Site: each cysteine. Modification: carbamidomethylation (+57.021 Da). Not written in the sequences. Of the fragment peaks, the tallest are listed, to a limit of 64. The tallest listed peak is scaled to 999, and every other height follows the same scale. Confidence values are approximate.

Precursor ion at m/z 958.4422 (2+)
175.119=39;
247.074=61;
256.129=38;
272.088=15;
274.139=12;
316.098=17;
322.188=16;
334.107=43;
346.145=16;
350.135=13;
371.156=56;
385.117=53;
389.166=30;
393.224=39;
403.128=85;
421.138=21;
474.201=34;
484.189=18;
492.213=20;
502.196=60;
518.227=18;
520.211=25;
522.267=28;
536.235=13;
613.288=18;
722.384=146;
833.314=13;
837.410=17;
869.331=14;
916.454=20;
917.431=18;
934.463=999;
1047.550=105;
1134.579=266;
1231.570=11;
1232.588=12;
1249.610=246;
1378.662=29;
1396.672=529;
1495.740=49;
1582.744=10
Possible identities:
#1 MDSSVFDSIPDTVEAFR	secure, 99%
Formula: C83H126N20O30S
Error: +1.5 ppm
Explained intensity: 92%
Protein: 3,4-dihydroxy-2-butanone 4-phosphate synthase (SMACR_07909, A0A8S8ZRS2)
Residues: 9-25
Taxon: Sordaria macrospora
Assigned peaks: y1 = 175.119, b2 = 247.074, int. SSV-H2O = 256.129, int. SSV = 274.139, b3-H2O = 316.098, y2 = 322.188, b3 = 334.107, int. FDS = 350.135, int. DSSV = 389.166, y3 = 393.224, b4-H2O = 403.128, b4 = 421.138, a5 = 492.213, b5-H2O = 502.196, b5 = 520.211, y4 = 522.267, y6 = 722.384, y7 = 837.410, b8 = 869.331, y8-H2O = 916.454, y8-NH3 = 917.431, y8 = 934.463, y9 = 1047.550, y10 = 1134.579, y11-NH3 = 1232.588, y11 = 1249.610, y12-H2O = 1378.662, y12 = 1396.672, y13 = 1495.740

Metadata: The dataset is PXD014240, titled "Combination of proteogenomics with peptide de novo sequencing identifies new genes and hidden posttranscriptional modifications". The sample was prepared from Sordaria macrospora. Conditions of this sample: strain: R19027 (wild type); genotype: wild type; genome: PRJNA391581; material: mycelium; time: 7 days; medium: BMM liquid medium; method: trypsin digestion, pH 8. The peptides result from digestion with trypsin.